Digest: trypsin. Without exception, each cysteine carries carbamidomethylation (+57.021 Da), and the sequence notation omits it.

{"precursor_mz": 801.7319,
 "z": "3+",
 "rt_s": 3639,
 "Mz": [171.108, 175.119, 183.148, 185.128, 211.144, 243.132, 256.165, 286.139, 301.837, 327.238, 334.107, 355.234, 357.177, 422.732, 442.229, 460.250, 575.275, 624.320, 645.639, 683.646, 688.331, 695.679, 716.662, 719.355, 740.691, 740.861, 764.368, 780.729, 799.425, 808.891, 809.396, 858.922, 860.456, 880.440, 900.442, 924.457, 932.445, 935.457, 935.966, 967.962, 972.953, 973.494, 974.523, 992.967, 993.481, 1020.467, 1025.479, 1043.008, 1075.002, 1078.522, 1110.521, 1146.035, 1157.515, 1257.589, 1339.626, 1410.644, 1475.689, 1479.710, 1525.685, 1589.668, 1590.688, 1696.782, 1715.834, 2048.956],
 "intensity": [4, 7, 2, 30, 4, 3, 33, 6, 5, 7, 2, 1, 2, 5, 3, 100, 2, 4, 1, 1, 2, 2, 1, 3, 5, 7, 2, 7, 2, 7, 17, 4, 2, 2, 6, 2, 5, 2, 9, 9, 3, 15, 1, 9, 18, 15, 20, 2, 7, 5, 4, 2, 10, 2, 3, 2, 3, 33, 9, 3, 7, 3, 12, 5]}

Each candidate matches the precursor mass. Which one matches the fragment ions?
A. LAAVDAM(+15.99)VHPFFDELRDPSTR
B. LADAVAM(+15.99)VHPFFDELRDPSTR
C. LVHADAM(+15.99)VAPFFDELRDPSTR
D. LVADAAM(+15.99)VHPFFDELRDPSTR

Chosen: A (LAAVDAM(+15.99)VHPFFDELRDPSTR). Ion matches (b and y): 14 for A, 11 for B, 7 for C and 10 for D.

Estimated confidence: 99%
Labelled peaks: {"175.119": "y1", "185.128": "b2", "243.132": "internal EL", "256.165": "b3", "286.139": "internal AVD", "327.238": "a4", "334.107": "internal DAM(+15.99)", "355.234": "b4", "357.177": "internal AAVD", "422.732": "y7++", "460.250": "y4", "575.275": "y5", "688.331": "b7", "808.891": "y13++", "860.456": "b9-CH4SO", "924.457": "b9", "973.494": "y8", "1479.710": "y12", "1715.834": "y14", "2048.956": "y17"}